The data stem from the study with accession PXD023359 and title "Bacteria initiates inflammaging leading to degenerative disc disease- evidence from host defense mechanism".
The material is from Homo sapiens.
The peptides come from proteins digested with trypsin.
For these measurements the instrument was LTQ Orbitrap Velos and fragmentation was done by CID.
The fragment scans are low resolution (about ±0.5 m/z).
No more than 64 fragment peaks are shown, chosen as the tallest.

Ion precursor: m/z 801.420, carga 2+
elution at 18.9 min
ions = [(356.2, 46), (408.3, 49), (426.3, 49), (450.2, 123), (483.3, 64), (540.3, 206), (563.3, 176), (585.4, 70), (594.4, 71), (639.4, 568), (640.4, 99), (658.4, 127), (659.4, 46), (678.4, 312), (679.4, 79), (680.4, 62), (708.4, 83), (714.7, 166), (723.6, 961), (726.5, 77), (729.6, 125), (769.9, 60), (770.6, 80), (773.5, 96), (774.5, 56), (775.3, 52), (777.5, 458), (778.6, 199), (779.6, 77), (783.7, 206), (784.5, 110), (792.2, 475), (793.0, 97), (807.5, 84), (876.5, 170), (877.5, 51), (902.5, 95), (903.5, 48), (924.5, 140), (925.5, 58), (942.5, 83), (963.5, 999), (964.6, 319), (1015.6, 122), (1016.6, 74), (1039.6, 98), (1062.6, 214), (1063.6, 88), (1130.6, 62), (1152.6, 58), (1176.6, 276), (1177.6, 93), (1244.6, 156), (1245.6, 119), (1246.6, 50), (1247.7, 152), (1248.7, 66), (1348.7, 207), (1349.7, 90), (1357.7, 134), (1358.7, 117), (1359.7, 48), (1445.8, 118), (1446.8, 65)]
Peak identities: 450.2 y(3) +TC(pam)R, 563.3 y(4) +L, 678.4 y(5) +D, 777.5 y(6) +V, 876.5 y(7) +V, 963.5 y(8) +S, 1062.6 y(9) +V, 1176.6 y(10) +N, 1247.7 y(11) +A, 1348.7 y(12) +T, 1445.8 y(13) +P, 723.6 y(13)^2+, 426.3 b(4), 540.3 b(5) +N, 639.4 b(6) +V, 726.5 b(7) +S, 924.5 b(9) +VV, 1039.6 b(10) +D, 1152.6 b(11) +L, 408.3 b(4)-H2O, 708.4 b(7)-H2O, 807.5 b(8)-H2O, 792.2 p-H2O^2+, 640.4 b(6) iso1, 679.4 y(5) iso1, 778.6 y(6) iso1, 877.5 y(7) iso1, 925.5 b(9) iso1, 964.6 y(8) iso1, 1063.6 y(9) iso1, 1177.6 y(10) iso1, 1248.7 y(11) iso1, 1349.7 y(12) iso1, 1446.8 y(13) iso1
Hits:
1. (cam)-VPTANVSVVDLTC(pam)R: 0.90
Theoretical neutral mass: 1600.8243 Da; Intensity explained: 73%; Backbone bonds with an ion: 11 of 13; Protein: Glyceraldehyde-3-phosphate dehydrogenase (GAPDH, P04406); Residues: 235-248; Taxon: Homo sapiens; Neutral mass: 1600.825 Da